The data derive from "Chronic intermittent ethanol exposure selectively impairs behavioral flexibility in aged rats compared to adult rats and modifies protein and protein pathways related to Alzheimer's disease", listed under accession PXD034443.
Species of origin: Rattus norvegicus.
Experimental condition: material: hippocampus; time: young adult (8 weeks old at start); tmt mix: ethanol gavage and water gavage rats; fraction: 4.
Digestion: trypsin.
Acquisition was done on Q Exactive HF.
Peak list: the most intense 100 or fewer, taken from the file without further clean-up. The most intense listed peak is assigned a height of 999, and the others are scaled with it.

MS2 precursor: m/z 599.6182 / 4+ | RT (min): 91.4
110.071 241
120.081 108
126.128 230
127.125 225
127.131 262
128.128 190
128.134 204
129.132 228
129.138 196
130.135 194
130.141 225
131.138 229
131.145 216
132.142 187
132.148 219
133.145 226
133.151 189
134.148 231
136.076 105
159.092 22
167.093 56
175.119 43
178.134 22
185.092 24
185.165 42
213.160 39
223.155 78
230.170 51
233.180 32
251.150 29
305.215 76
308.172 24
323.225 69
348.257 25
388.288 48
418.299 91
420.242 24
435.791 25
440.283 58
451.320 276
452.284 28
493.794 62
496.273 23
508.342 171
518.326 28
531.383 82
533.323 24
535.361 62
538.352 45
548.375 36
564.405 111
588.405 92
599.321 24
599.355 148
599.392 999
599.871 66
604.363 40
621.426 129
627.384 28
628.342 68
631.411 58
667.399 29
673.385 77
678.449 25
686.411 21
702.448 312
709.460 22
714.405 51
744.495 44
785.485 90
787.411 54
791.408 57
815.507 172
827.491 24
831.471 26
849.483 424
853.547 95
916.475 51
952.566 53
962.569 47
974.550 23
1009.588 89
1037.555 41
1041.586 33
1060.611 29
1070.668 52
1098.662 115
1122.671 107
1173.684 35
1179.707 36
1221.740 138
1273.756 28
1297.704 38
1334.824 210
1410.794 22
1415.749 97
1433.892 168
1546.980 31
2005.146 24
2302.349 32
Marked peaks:
451.320	y(1) +K[TMTpro]
508.342	y(2) +G
621.426	y(3) +L
815.507	y(4) +H[Carbamidomethyl]
952.566	y(5) +H
1009.588	y(6) +G
1122.671	y(7) +L
1221.740	y(8) +V
1334.824	y(9) +I
1433.892	y(10) +V
1546.980	y(11) +I
418.299	b(1) +[TMTpro]-L
531.383	b(2) +L
588.405	b(3) +G
702.448	b(4) +N
849.483	b(5) +M[Oxidation]
962.569	b(6) +I
785.485	b(5)-CH4SO
831.471	b(5)-H2O
185.165	int(IV-CO)
213.160	int(IV)
308.172	int(H[Carbamidomethyl]L)
110.071	imm. H
305.215	whole tag
126.128	reporter ion
127.125	reporter ion
127.131	reporter ion
128.128	reporter ion
128.134	reporter ion
129.132	reporter ion
129.138	reporter ion
130.135	reporter ion
130.141	reporter ion
131.138	reporter ion
131.145	reporter ion
132.142	reporter ion
132.148	reporter ion
133.145	reporter ion
133.151	reporter ion
134.148	reporter ion
Hits:
* [TMTpro]-LLGNM[Oxidation]IVIVLGHH[Carbamidomethyl]LGK[TMTpro]: more likely than not, 75%
* something else: less likely, 25%
Precursor neutral mass: 2394.444 Da